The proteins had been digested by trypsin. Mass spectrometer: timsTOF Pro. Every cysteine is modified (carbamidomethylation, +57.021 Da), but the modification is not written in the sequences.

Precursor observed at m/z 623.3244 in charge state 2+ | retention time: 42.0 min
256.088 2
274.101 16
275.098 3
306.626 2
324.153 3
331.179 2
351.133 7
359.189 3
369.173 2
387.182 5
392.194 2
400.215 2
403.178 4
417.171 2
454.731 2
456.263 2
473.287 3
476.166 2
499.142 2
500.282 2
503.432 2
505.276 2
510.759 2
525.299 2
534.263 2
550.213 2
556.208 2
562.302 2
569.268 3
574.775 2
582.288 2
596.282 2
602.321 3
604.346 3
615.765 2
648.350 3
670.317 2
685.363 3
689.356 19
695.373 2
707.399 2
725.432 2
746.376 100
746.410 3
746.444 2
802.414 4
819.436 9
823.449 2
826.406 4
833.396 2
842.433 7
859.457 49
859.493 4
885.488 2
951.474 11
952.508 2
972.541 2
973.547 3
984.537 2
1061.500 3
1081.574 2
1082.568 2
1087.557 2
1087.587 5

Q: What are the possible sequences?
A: SADIIGSEALNR
Conf.: very strong

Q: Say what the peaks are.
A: b3-H2O 256.088; b3 274.101; a4 359.189; b4-H2O 369.173; b4 387.182; y4 473.287; y5 602.321; y6 689.356; y7 746.376; y8-NH3 842.433; y8 859.457; y9 972.541; y10 1087.557

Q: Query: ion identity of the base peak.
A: That peak, m/z 746.376, is y7: the last 7 residues (GSEALNR), charge 1+.